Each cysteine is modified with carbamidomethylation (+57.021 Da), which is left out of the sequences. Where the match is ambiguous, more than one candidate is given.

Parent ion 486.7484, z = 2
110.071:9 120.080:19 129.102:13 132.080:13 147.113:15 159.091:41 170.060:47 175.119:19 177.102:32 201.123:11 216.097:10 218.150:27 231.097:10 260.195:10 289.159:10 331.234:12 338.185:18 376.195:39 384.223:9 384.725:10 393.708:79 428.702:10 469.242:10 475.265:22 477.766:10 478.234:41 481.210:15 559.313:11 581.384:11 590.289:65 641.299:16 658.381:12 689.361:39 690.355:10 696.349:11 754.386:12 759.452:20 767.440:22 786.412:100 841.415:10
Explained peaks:
175.119: y1
289.159: y2
376.195: y3
475.265: y4
590.289: y5
689.361: y6
786.412: y7
393.708: y7++
478.234: p-NH3++
159.091: W immonium
Suggested sequence: WPVDVSNR [high]
PTMs: none
Molecular formula: C43H65N13O13
Calculated mass: 971.4825 Da
Intensity explained: 51%
Bonds covered: 7 of 7
Observed mass: 971.482 Da

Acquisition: Experimental condition: run type: standard. Fragmentation was carried out by HCD. The peptides are synthetic standards.